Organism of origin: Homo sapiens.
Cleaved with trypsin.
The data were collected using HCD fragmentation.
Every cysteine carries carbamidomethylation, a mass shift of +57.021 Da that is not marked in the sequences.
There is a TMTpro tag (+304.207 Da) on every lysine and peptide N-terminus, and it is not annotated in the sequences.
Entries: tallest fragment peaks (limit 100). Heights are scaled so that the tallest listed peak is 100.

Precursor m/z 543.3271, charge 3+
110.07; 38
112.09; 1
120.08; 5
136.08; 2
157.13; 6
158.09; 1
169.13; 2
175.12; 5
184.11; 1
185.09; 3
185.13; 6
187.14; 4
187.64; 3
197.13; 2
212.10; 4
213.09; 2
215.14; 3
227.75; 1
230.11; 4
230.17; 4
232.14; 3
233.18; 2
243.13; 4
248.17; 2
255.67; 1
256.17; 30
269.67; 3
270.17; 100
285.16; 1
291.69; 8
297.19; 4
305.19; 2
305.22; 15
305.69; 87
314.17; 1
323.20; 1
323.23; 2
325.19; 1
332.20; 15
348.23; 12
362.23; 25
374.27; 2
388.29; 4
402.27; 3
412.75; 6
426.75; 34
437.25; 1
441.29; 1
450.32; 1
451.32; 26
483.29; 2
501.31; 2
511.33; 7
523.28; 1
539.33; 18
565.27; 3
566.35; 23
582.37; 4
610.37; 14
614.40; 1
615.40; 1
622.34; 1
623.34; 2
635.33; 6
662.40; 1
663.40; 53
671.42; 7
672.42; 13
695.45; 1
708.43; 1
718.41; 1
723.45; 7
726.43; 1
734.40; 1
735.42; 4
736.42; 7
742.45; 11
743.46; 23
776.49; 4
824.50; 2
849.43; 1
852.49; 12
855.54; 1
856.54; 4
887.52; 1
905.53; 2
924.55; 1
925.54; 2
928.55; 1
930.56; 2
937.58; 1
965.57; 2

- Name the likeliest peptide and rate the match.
  1. PHALELPDK (99%)

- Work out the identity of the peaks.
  {"immonium H": 110.07, "AL-CO internal": 157.13, "PD-CO internal": 185.09, "AL internal": 185.13, "PD internal": 213.09, "LE-CO internal": 215.14, "LE internal": 243.13, "b2++": 270.17, "whole tag": 305.22, "b3++": 305.69, "ALE internal": 314.17, "y3-H2O++": 323.20, "y3++": 332.20, "b4++": 362.23, "a1": 374.27, "b1": 402.27, "b5++": 426.75, "y1": 451.32, "b6++": 483.29, "a2": 511.33, "b2": 539.33, "y2": 566.35, "a3": 582.37, "b3": 610.37, "y3": 663.40, "a4": 695.45, "b4": 723.45, "y4": 776.49, "a5": 824.50, "b5": 852.49, "y5-H2O": 887.52, "y5": 905.53, "a6": 937.58, "b6": 965.57}

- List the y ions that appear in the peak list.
  y1, y2, y3, y4 and y5.

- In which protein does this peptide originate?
  Ribosomal protein uL30-like (RPL7L1, Q6DKI1), residues 85 to 93.

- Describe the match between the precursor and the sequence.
  m/z (calc) = 543.3270; error = +0.3 ppm.

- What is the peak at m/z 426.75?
  What appears at m/z 426.75 is b5++, namely the first 5 residues (PHALE), charge 2+.